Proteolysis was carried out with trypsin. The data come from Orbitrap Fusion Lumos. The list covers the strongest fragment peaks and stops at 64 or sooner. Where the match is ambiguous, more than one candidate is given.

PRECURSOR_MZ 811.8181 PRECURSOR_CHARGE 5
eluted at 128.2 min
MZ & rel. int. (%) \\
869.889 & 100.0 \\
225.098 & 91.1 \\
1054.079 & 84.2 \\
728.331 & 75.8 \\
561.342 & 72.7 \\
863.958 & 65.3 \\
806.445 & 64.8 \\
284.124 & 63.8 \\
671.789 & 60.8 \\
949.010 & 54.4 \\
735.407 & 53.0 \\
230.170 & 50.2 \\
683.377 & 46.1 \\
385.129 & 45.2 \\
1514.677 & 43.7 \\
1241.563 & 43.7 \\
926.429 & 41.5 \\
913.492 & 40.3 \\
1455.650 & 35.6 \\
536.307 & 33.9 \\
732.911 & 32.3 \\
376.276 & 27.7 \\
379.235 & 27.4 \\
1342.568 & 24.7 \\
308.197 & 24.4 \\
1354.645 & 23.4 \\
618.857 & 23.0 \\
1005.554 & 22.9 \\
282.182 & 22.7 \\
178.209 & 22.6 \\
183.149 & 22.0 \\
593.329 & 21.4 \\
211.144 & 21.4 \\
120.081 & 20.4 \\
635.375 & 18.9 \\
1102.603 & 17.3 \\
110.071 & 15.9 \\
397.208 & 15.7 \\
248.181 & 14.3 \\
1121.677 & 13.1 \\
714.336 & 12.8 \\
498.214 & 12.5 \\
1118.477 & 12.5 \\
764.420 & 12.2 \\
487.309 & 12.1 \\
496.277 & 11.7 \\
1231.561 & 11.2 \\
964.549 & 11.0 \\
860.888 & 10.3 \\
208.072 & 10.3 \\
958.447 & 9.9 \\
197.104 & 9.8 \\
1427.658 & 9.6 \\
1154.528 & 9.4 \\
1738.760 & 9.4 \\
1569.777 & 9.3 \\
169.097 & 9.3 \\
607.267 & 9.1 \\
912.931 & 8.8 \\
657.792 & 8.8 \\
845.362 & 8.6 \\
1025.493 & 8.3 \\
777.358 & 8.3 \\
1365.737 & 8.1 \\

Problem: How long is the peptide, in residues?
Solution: Length: 31 residues.

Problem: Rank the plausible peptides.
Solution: SHC[Carbamidomethyl]ISEVERDELPADLPPLAVDFVEDK[TMT6plex]EVC[Carbamidomethyl]K[TMT6plex]
Reliability: 99%

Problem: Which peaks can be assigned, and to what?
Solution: [(376.276, "y_1"), (536.307, "y_2"), (635.375, "y_3"), (764.420, "y_4"), (1121.677, "y_5"), (561.342, "y_5²⁺"), (618.857, "y_6²⁺"), (1365.737, "y_7"), (683.377, "y_7²⁺"), (732.911, "y_8²⁺"), (806.445, "y_9²⁺"), (863.958, "y_10²⁺"), (913.492, "y_11²⁺"), (949.010, "y_12²⁺"), (1005.554, "y_13²⁺"), (1054.079, "y_14²⁺"), (1102.603, "y_15²⁺"), (735.407, "y_15³⁺"), (225.098, "b_2"), (385.129, "b_3"), (498.214, "b_4"), (607.267, "b_10²⁺"), (1342.568, "b_11"), (671.789, "b_11²⁺"), (1455.650, "b_12"), (728.331, "b_12²⁺"), (1738.760, "b_15"), (869.889, "b_15²⁺"), (926.429, "b_16²⁺"), (284.124, "b_5-H2O²⁺"), (860.888, "b_15-H2O²⁺"), (197.104, "a_2"), (1427.658, "a_12"), (169.097, "internal PA"), (183.149, "internal LP-CO"), (211.144, "internal LP"), (282.182, "internal LPA"), (308.197, "internal LPP"), (379.235, "internal PPLA"), (397.208, "internal LPAD"), (487.309, "internal K[TMT6plex]E"), (496.277, "internal PLAVD"), (593.329, "internal PPLAVD"), (110.071, "imm. H"), (120.081, "imm. F"), (230.170, "whole tag")]

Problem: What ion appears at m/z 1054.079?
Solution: At m/z 1054.079 the ion is y_14²⁺, which denotes the last 14 residues (PLAVDFVEDKEVCK), charge 2+.

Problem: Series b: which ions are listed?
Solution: b2, b3, b4, b10, b11, b12, b15 and b16.

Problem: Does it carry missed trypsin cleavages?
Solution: The chain stayed uncut after R9 and K27, which makes 2.